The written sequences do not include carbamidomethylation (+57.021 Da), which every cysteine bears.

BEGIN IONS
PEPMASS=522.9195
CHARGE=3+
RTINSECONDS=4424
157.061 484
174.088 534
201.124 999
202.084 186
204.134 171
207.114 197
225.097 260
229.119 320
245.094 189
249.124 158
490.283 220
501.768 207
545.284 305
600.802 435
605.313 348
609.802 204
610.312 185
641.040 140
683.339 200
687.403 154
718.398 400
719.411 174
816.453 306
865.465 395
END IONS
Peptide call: NSFESHFIDETIK
Confidence: 99%
Could also be: none
Molecular formula: C70H103N17O24 | Precursor mass error: +0.3 ppm | Bond coverage: 8 of 12 | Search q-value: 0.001 | Protein: Cullin family profile domain-containing protein (RvY_01640-1, A0A1D1UH37) | Protein positions: 268-280
Fragment matches: 174.088 a2+ | 201.124 int(ID-CO) | 202.084 b2+ | 225.097 int(SH) | 229.119 int(ID) | 490.283 y4+ | 501.768 y8++ | 545.284 y9++ | 600.802 y10-H2O++ | 605.313 y5+ | 609.802 y10++ | 683.339 y11++ | 718.398 y6+ | 865.465 y7+

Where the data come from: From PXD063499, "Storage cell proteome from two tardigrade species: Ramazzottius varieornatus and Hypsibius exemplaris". Species listed for the study: Ramazzottius varieornatus and Hypsibius exemplaris. Sample details: material: storage cells; treatment: starved 48 h. Protein digestion was performed with trypsin. Instrument: Orbitrap Exploris 480 (fragmentation by HCD).